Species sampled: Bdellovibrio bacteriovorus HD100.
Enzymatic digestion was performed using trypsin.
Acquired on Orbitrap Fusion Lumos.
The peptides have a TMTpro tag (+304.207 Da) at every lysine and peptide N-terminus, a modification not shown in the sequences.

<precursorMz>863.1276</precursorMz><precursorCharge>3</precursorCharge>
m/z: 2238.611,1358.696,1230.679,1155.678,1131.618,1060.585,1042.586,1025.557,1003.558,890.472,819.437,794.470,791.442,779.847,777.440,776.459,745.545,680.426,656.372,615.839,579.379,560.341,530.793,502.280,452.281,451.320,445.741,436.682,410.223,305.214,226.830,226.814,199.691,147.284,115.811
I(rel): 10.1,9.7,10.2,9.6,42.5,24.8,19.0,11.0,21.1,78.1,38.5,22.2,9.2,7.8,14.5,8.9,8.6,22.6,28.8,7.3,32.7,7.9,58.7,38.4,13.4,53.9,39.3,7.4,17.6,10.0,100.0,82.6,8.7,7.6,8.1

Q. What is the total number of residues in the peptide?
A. 18 amino acid residues.

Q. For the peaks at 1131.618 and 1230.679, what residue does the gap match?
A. The spacing comes out at 99.061. That corresponds to valine (V), residue mass 99.068.

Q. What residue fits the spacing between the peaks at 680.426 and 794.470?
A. Delta = 114.044; match: asparagine (N) (residue mass 114.043).

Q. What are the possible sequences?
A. FFGYALGAVEGETFNTQK
Confidence in the match: 99%
Next best: none

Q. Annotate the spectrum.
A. 451.32 -> y1, 579.38 -> y2, 680.43 -> y3, 794.47 -> y4, 1042.59 -> y6, 452.28 -> b1, 656.37 -> b3, 819.44 -> b4, 890.47 -> b5, 1003.56 -> b6, 1060.59 -> b7, 1131.62 -> b8, 1230.68 -> b9, 776.46 -> y4-H2O, 777.44 -> y4-NH3, 1025.56 -> y6-NH3, 791.44 -> a4, 305.21 -> tag ion

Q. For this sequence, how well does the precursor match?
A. The computed m/z is 863.1278; the error is therefore -0.2 ppm.

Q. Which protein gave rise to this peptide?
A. DNA ligase (ligA, Q6MRL9), residues 238 to 255.